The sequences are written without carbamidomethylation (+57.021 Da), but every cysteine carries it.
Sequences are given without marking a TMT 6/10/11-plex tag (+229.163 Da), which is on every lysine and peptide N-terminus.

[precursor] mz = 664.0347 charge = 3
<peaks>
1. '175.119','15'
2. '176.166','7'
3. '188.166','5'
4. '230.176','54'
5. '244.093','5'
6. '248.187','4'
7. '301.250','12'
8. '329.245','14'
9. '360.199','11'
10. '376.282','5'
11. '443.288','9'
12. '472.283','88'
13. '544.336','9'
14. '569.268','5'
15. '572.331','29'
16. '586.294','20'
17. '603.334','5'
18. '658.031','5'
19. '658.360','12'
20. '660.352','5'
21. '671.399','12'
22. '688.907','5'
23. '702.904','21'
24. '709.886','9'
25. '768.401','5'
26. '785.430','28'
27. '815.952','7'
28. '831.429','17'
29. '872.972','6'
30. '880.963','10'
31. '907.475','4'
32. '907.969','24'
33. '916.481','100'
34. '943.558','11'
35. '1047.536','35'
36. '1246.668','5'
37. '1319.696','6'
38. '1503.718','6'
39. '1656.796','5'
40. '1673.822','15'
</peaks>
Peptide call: VNEVNFDKPENAR
Probability correct: 0.99
Explained intensity: 62% | Bonds covered: 10 of 12 | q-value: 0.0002 | From protein: Transcription termination factor Rho (rho, P0AG32) | Measured neutral mass: 1989.082 Da
Fragment assignments: 175.119 (y1+), 360.199 (y3+), 586.294 (y5+), 943.558 (y6+), 472.283 (y6++), 603.334 (y8++), 1319.696 (y9+), 660.352 (y9++), 709.886 (y10++), 831.429 (y12++), 329.245 (b1+), 443.288 (b2+), 572.331 (b3+), 671.399 (b4+), 785.430 (b5+), 1047.536 (b7+), 702.904 (b8++), 815.952 (b10++), 872.972 (b11++), 569.268 (y5-NH3+), 768.401 (b5-NH3+), 301.250 (a1+), 544.336 (a3+), 658.031 (precursor-H2O+++), 658.360 (precursor-NH3+++), 244.093 (int(NE))

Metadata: Organism(s): Escherichia coli. Conditions of this sample: strain: DH5-alpha; material: cell lysate digest; medium: LB broth. Digestion was done with trypsin. Fragmentation was carried out by HCD, with Orbitrap Fusion as the instrument.